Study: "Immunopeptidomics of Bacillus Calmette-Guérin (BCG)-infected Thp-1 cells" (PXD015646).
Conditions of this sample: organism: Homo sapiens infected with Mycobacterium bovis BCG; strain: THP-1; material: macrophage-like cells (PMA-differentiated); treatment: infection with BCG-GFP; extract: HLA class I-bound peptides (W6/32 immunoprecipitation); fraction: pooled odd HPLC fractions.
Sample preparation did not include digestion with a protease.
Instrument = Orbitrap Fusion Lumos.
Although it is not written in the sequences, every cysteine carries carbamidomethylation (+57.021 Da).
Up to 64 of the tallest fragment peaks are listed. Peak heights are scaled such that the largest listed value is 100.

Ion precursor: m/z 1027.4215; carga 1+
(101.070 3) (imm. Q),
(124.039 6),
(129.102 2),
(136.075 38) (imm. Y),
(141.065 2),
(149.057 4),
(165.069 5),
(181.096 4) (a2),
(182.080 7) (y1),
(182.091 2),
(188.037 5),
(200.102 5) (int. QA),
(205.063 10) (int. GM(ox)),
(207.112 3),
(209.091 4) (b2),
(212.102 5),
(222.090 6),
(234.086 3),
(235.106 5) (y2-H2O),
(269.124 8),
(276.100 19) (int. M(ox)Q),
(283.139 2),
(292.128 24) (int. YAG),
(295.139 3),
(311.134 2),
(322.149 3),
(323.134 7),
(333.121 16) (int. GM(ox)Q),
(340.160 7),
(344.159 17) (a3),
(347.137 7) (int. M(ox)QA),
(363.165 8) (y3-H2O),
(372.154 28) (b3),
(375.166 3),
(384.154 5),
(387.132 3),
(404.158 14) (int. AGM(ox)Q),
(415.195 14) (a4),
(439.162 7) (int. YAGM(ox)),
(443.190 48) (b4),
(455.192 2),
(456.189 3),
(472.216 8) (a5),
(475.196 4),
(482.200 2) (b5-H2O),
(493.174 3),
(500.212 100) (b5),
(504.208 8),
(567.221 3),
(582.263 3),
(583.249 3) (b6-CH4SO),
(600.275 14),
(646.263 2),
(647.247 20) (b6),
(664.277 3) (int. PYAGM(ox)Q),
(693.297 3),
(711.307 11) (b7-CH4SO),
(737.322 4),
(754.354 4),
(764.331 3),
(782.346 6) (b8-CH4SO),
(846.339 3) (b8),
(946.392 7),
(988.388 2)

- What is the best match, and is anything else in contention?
  1) (pyro)-QPYAGM(ox)QAY [firm, 99%]

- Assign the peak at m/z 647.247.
  The annotation at m/z 647.247 is b6, which stands for the first 6 residues (QPYAGM), charge 1+.

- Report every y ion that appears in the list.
  y1.